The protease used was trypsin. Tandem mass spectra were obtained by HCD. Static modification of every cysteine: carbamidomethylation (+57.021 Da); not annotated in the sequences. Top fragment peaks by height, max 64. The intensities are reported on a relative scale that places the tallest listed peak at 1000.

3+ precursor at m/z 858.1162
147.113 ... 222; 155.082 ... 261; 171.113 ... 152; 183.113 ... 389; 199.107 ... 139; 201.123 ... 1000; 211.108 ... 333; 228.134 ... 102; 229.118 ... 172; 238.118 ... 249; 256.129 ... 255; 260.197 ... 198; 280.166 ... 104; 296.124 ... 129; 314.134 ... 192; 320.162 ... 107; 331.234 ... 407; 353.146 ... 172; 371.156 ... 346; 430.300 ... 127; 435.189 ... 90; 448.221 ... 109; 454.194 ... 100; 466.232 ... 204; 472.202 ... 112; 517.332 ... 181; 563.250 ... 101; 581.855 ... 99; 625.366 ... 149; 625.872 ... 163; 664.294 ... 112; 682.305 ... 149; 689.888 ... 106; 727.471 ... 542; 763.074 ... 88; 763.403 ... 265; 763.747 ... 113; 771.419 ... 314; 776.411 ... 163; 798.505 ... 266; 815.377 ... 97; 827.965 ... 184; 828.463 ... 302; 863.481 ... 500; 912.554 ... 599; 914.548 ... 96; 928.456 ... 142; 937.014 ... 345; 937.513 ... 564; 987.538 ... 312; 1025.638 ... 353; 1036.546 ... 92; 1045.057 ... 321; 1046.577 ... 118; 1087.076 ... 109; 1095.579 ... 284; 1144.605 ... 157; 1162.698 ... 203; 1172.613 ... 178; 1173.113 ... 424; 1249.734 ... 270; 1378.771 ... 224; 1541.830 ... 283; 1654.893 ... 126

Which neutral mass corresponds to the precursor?
2571.327 Da, found by subtracting 1.00728 from the m/z and multiplying the difference by 3.

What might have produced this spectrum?
EVGPTDTFALYESHLNAPISVALK
Match confidence: confident

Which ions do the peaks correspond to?
y1 (147.113); internal GP (155.082); internal VA (171.113); internal PT (199.107); a2 (201.123); b2-18 (211.108); internal LN (228.134); b2 (229.118); internal GPT-18 (238.118); internal GPT (256.129); y2 (260.197); internal PTD-18 (296.124); internal PTD (314.134); internal TFA (320.162); y3 (331.234); internal GPTD (371.156); y4 (430.300); internal DTFA (435.189); b5-18 (466.232); y5 (517.332); y11^2 (581.855); y12^2 (625.366); y12^2 M+1 (625.872); b7-18 (682.305); y13^2 (689.888); y7 (727.471); y21^3 (763.074); y14^2 (771.419); y8 (798.505); y15^2 (827.965); y15^2 M+1 (828.463); y16^2 (863.481); y9 (912.554); y17^2 (937.014); y17^2 M+1 (937.513); y18^2 (987.538); y10 (1025.638); y19-17^2 (1036.546); y19^2 (1045.057); y20^2 (1095.579); y11 (1162.698); y22^2 (1172.613); y22^2 M+1 (1173.113); y12 (1249.734); y13 (1378.771); y14 (1541.830)